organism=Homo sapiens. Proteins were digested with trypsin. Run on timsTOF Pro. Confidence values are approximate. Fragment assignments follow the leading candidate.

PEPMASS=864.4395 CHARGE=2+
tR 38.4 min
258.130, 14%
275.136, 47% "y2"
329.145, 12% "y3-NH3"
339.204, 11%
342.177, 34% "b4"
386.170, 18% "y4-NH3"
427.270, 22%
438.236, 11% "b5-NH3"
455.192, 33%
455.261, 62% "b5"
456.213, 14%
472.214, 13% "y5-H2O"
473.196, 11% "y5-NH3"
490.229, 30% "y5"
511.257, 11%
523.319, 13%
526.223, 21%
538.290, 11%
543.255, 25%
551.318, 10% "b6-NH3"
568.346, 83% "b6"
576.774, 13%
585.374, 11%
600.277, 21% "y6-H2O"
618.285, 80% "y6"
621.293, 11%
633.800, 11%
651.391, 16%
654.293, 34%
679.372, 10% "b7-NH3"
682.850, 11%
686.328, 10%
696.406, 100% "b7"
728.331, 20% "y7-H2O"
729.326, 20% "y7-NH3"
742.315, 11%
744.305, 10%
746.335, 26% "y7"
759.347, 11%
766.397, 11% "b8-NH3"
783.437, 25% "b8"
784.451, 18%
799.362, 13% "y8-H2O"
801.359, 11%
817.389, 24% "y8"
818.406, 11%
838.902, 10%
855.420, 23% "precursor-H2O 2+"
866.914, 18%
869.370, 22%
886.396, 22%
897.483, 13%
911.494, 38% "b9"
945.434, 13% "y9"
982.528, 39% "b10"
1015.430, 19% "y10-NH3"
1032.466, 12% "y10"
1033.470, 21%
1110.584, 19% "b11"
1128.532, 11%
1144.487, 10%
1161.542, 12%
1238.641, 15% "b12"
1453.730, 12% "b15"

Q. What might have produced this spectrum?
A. AAAQLLQSQAQQSGAQQ
Chance of being right: 99%

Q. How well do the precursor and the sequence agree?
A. With a calculated m/z of 864.4372, the error comes to +2.7 ppm.